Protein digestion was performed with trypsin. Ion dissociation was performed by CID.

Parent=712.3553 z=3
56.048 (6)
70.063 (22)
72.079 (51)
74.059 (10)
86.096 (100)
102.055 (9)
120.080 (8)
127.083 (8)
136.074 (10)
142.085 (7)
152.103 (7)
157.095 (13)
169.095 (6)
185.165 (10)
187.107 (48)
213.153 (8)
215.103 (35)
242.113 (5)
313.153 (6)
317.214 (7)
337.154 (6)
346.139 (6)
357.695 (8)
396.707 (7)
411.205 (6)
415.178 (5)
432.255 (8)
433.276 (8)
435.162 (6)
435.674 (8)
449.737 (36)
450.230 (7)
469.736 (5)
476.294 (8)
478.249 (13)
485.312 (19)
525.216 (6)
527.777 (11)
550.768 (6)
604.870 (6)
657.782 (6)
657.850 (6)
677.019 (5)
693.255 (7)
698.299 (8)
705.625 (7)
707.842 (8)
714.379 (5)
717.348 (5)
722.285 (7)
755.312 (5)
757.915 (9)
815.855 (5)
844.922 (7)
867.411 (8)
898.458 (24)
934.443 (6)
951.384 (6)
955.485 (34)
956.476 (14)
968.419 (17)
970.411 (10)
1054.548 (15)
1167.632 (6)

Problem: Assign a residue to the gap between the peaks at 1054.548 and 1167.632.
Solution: gap=113.084; residue=leucine or isoleucine (L/I); residue mass=113.084

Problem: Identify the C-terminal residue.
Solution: K, that is, lysine.

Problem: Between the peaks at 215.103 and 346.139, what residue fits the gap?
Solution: The spacing comes out at 131.036. That corresponds to methionine (M), residue mass 131.040.

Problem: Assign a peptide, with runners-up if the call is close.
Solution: DVMFNDFVIVGPSNDPAGIK [99%]

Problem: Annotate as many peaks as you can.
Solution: immonium P = 70.063, immonium V = 72.079, y1++ = 74.059, immonium L/I = 86.096, immonium F = 120.080, a2 = 187.107, b2 = 215.103, internal-GPS = 242.113, y3 = 317.214, b3 = 346.139, y7++ = 357.695, y9++ = 449.737, y10-NH3++ = 469.736, y10++ = 478.249, y5 = 485.312, y11++ = 527.777, y7 = 714.379, b6 = 722.285, y9 = 898.458, b8-NH3 = 951.384, y10 = 955.485, b8 = 968.419, y11 = 1054.548, y12 = 1167.632

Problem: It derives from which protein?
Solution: Molybdate transport protein (HFX_1982, I3R615), residues 130 to 149; number of other genes with the same peptide: 1.

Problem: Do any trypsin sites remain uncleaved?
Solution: No.

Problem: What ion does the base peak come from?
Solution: m/z 86.096 represents immonium L/I, namely the immonium ion of leucine or isoleucine.